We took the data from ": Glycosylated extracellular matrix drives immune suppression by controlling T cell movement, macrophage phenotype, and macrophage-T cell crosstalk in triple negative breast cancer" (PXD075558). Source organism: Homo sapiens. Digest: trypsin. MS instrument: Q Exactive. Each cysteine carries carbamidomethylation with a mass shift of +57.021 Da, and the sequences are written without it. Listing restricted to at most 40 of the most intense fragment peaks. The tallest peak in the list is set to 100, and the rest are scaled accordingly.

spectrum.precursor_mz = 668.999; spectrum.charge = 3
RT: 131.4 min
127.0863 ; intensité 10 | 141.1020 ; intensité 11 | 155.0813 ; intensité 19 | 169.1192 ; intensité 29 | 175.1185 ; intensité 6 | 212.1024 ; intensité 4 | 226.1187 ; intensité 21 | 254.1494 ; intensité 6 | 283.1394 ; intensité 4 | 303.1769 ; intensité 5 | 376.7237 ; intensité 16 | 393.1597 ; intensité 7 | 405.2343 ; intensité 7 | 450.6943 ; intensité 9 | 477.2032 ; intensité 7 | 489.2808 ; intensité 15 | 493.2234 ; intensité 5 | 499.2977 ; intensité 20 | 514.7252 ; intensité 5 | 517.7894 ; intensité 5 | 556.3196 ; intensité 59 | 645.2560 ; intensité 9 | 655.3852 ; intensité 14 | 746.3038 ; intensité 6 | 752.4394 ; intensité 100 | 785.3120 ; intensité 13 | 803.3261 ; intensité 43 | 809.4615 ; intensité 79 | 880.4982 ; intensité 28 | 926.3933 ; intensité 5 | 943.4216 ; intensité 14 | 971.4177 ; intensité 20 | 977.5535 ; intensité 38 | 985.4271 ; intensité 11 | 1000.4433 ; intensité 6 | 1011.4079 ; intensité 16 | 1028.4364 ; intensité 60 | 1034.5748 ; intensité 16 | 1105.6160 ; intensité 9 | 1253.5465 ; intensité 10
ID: (+43.01)-SGDRGETGPAGPAGPVGPVGAR - 85%; else anything else - 15%
Cleavages seen: 14 of 21
From protein: Collagen alpha-1(I) chain (COL1A1, P02452)
Protein positions: 1063-1084
Protein's organism: Homo sapiens
Observed mass: 2003.975 Da
Peak annotations: y1 at 175.1185, y3 at 303.1769, y5 at 499.2977, y6 at 556.3196, y7 at 655.3852, y8 at 752.4394, y8^2+ at 376.7237, y9 at 809.4615, y9^2+ at 405.2343, y10 at 880.4982, y11 at 977.5535, y11^2+ at 489.2808, y12 at 1034.5748, y12^2+ at 517.7894, y13 at 1105.6160, b6 at 645.2560, b7 at 746.3038, b8 at 803.3261, b9^2+ at 450.6943, b10 at 971.4177, b11 at 1028.4364, b11^2+ at 514.7252, b14 at 1253.5465, b8-H2O at 785.3120, b8-H2O^2+ at 393.1597, b10-H2O^2+ at 477.2032, b11-NH3 at 1011.4079, a10 at 943.4216, a11 at 1000.4433, int GP-CO at 127.0863, int GP at 155.0813, int GPA at 226.1187, int GPV at 254.1494, int GPAG at 283.1394